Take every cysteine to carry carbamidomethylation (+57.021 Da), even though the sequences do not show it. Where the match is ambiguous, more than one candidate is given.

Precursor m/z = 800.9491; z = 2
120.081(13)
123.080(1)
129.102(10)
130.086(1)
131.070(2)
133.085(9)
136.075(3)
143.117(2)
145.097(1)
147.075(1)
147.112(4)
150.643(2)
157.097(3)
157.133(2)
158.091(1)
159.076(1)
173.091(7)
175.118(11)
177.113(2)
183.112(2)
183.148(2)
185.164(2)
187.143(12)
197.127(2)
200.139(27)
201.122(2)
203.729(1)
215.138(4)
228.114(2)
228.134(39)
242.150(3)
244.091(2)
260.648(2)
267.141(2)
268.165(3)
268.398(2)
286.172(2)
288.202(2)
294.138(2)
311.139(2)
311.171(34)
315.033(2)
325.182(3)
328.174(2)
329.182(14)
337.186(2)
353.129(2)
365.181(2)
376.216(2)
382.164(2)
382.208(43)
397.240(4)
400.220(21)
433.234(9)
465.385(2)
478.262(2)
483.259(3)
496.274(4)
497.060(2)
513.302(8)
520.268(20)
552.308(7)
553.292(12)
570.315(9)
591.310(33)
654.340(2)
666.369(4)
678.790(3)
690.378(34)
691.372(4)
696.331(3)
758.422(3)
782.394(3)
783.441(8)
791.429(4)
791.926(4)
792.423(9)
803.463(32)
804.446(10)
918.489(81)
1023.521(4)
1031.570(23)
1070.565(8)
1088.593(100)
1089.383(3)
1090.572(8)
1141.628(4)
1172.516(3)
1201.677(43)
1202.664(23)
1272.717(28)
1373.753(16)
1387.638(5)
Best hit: NLTALGLN(deam)LVASGGTAK - 99%
Mods: deamidation on N8
Elemental formula: C69H121N19O24
Backbone bonds with an ion: 13 of 16
Protein match: Bifunctional purine biosynthesis protein ATIC (ATIC, P31939)
Residues: 23-39
Protein's organism: Homo sapiens
Measured neutral mass: 1599.884 Da
Fragment matches: y1-H2O = 129.102 | y1-NH3 = 130.086 | internal-TA-CO = 145.097 | y1 = 147.112 | internal-AS = 159.076 | internal-TA = 173.091 | internal-LT-CO = 187.143 | internal-LT-H2O = 197.127 | a2 = 200.139 | y2-NH3 = 201.122 | internal-LT = 215.138 | b2 = 228.134 | internal-ALG = 242.150 | b3-H2O = 311.171 | b3 = 329.182 | y4 = 376.216 | b4-H2O = 382.208 | b4 = 400.220 | y5 = 433.234 | b5-NH3 = 496.274 | b5 = 513.302 | y6 = 520.268 | b6-H2O = 552.308 | b6-NH3 = 553.292 | y7 = 591.310 | y8 = 690.378 | y9 = 803.463 | y10 = 918.489 | y11 = 1031.570 | y12 = 1088.593 | y13 = 1201.677 | y14 = 1272.717 | y15 = 1373.753

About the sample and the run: Species sampled: Homo sapiens. Sample details: run type: fraction series; strain: HEK293; material: cells; fraction: 08. The digest was prepared with trypsin. Fragmentation was carried out by HCD.